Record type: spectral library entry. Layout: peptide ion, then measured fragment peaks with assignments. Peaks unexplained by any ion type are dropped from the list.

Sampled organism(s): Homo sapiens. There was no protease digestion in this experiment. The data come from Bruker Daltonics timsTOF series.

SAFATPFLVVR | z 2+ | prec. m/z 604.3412
377.18: 5 (b4)
460.22: 2 (b5-18)
478.23: 3 (b5)
486.33: 6 (y4)
551.82: 2 (y10-18^2+)
595.33: 4 (prec-18^2+)
633.40: 7 (y5)
713.42: 4 (y6-17)
730.46: 100 (y6)
813.49: 7 (y7-18)
831.50: 42 (y7)
884.52: 11 (y8-18)
902.54: 48 (y8)
1031.59: 5 (y9-18)
1049.61: 16 (y9)
P(correct): 0.99

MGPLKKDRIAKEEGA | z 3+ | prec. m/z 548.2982
873.48: 2 (y8)
988.49: 1 (y9)
1116.60: 7 (y10)
1227.66: 2 (y11-17)
1244.69: 9 (y11)
1349.76: 2 (b12-18)
1357.77: 5 (y12)
1367.77: 1 (b12)
1454.82: 27 (y13)
1493.83: 2 (y14-18)
1496.82: 4 (b13)
1511.85: 41 (y14)
1553.85: 5 (b14)
1642.88: 100 (prec)
P(correct): 0.99

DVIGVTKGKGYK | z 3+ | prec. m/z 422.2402
517.30: 4 (y10-17^2+)
552.31: 28 (y5)
575.34: 4 (y11^2+)
680.41: 13 (y6)
763.44: 8 (y7-18)
764.42: 3 (y7-17)
781.45: 49 (y7)
880.51: 21 (y8)
919.53: 12 (y9-18)
937.54: 68 (y9)
1050.62: 100 (y10)
P(correct): 0.99

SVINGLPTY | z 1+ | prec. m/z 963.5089
285.15: 16 (ING internal)
380.17: 100 (y3)
398.23: 9 (INGL internal)
443.26: 13 (a5)
453.24: 48 (b5-18)
471.25: 78 (b5)
556.34: 60 (a6)
566.32: 24 (b6-18)
567.31: 52 (b6-17)
584.33: 40 (b6)
765.41: 8 (b8-17)
777.41: 10 (y7)
P(correct): 0.99

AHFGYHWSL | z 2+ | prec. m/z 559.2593
576.25: 53 (b5)
713.30: 100 (b6)
762.35: 39 (y6)
909.42: 82 (y7)
1046.46: 27 (y8)
P(correct): 0.99